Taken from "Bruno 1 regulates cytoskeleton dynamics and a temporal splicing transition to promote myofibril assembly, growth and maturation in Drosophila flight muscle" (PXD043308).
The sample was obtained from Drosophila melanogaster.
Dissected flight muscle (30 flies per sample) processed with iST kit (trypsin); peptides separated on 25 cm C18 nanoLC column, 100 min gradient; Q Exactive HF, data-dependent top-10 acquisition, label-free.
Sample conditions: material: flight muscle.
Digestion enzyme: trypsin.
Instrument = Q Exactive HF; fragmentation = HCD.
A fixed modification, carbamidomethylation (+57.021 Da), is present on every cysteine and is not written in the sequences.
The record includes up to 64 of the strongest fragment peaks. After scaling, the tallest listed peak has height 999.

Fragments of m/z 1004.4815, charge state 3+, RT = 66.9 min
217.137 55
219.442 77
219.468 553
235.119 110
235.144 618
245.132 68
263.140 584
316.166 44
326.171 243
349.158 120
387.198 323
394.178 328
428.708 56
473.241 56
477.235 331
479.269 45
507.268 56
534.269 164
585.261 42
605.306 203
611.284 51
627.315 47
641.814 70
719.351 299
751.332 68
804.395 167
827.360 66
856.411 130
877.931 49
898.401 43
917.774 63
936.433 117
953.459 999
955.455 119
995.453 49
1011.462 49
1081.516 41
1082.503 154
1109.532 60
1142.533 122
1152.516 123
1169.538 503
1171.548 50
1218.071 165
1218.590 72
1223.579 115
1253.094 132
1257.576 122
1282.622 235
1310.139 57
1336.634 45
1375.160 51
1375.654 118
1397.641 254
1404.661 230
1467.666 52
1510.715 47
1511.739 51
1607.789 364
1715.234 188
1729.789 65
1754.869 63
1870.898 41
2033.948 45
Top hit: YVMLASEGKYDFPLDISEPHNAFPDR, probability 99%
Elemental formula: C137H199N33O42S | Theoretical neutral mass: 3010.4171 Da | Explained intensity: 75% | Bonds covered: 17 of 25 | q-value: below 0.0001 | Protein match: Larval serum protein 1 gamma chain (Lsp1gamma, P11997) | Taxon: Drosophila melanogaster | Measured neutral mass: 3010.423 Da | Order taken from the database: Y1-V2, A5-E7, G8-D11, P24-R26
Assigned peaks:
217.137 55 unassigned
219.442 77 unassigned
219.468 553 unassigned
235.119 110 int. PH
235.144 618 a2
245.132 68 b2-H2O
263.140 584 b2
316.166 44 int. AFP
326.171 243 int. PLD
349.158 120 unassigned
387.198 323 y3
394.178 328 b3
428.708 56 y7(2+)
473.241 56 int. DFPL
477.235 331 y8(2+)
479.269 45 a4
507.268 56 b4
534.269 164 y4
585.261 42 unassigned
605.306 203 y5
611.284 51 unassigned
627.315 47 unassigned
641.814 70 y11(2+)
719.351 299 y6
751.332 68 unassigned
804.395 167 y14(2+)
827.360 66 unassigned
856.411 130 y7
877.931 49 y15(2+)
898.401 43 unassigned
917.774 63 unassigned
936.433 117 y8-NH3
953.459 999 y8
955.455 119 unassigned
995.453 49 unassigned
1011.462 49 unassigned
1081.516 41 unassigned
1082.503 154 y9
1109.532 60 y19(2+)
1142.533 122 unassigned
1152.516 123 y10-NH3
1169.538 503 y10
1171.548 50 unassigned
1218.071 165 unassigned
1218.590 72 unassigned
1223.579 115 unassigned
1253.094 132 y22(2+)
1257.576 122 b11
1282.622 235 y11
1310.139 57 unassigned
1336.634 45 unassigned
1375.160 51 y24(2+)
1375.654 118 y24(2+) M+1
1397.641 254 y12
1404.661 230 b12
1467.666 52 unassigned
1510.715 47 y13
1511.739 51 unassigned
1607.789 364 y14
1715.234 188 unassigned
1729.789 65 unassigned
1754.869 63 y15
1870.898 41 unassigned
2033.948 45 unassigned